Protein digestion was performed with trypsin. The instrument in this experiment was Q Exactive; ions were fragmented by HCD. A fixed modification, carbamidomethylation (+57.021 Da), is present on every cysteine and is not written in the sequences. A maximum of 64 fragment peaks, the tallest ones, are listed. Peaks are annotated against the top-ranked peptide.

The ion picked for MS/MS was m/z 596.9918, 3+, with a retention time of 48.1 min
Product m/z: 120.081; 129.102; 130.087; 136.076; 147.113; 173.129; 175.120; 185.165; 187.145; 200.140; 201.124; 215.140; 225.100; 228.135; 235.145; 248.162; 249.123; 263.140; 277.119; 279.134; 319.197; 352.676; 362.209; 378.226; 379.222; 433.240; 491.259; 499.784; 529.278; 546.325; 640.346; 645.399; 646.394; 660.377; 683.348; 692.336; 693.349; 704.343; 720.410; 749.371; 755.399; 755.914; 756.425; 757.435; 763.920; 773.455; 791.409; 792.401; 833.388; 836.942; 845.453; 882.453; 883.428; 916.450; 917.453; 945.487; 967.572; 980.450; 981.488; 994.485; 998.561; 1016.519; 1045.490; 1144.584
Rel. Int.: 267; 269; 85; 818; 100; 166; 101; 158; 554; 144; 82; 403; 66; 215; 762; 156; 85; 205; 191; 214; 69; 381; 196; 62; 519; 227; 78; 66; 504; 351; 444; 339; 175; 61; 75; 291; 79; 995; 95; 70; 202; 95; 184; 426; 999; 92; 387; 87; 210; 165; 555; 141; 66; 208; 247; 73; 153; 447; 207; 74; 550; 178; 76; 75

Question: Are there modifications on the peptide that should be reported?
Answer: No modification to report.

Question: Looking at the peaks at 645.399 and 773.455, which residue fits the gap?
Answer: The distance between the peaks is 128.056, which fits the residue mass of glutamine (Q), 128.059.

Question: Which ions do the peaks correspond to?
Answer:
129.10  y1-H2O
130.09  y1-NH3
136.08  Y immonium
147.11  y1
200.14  int. QV-CO
228.14  int. QV
235.15  a2
248.16  y2
263.14  b2
319.20  y3
378.23  y7-H2O 2+
433.24  y4
499.78  y10 2+
546.33  y5
645.40  y6
720.41  y14 2+
755.40  y15-NH3 2+
756.43  y7-NH3
763.92  y15 2+
773.46  y7
791.41  b7
836.94  y16-NH3 2+
845.45  y16 2+
945.49  b9
998.56  y10
1016.52  b10
1144.58  b11

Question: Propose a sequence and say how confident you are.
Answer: VYSGRIDPGAQVLNATK
Conf.: 0.99

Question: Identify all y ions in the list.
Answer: y1, y2, y3, y4, y5, y6, y7, y10, y14, y15 and y16.

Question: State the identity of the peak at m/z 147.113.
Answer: What appears at m/z 147.113 is y1, namely the last residue (K), charge 1+.